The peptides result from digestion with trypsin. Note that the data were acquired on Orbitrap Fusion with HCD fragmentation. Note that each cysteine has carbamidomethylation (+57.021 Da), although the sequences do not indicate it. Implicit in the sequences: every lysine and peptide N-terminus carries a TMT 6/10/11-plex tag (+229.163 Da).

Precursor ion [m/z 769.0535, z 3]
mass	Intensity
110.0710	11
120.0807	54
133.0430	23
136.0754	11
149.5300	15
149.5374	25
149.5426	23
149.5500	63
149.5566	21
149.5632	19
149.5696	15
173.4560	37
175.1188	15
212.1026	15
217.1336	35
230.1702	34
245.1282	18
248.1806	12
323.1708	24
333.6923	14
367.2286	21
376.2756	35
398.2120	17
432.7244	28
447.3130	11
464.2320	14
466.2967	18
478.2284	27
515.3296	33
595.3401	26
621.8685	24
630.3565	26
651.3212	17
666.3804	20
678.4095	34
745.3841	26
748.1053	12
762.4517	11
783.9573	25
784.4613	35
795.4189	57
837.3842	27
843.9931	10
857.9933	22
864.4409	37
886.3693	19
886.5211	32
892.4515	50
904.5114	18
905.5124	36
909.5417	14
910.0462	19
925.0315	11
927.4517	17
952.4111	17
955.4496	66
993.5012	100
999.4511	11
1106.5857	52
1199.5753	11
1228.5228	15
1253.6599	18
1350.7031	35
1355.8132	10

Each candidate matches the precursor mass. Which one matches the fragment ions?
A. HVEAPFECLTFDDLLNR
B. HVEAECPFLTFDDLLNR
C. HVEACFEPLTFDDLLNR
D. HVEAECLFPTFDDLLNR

B - HVEAECPFLTFDDLLNR.

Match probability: 99%
Identified fragments:
175.12,y1
515.33,y4
630.36,y5
745.38,y6
892.45,y7
993.50,y8
1106.59,y9
1253.66,y10
1350.70,y11
367.23,b1
466.30,b2
595.34,b3
666.38,b4
333.69,b4²⁺
795.42,b5
398.21,b5²⁺
955.45,b6
478.23,b6²⁺
1199.58,b8
927.45,a6
217.13,int. PF-CO
245.13,int. PF
110.07,imm(H)
120.08,imm(F)
133.04,imm(C(cam))
230.17,cleaved tag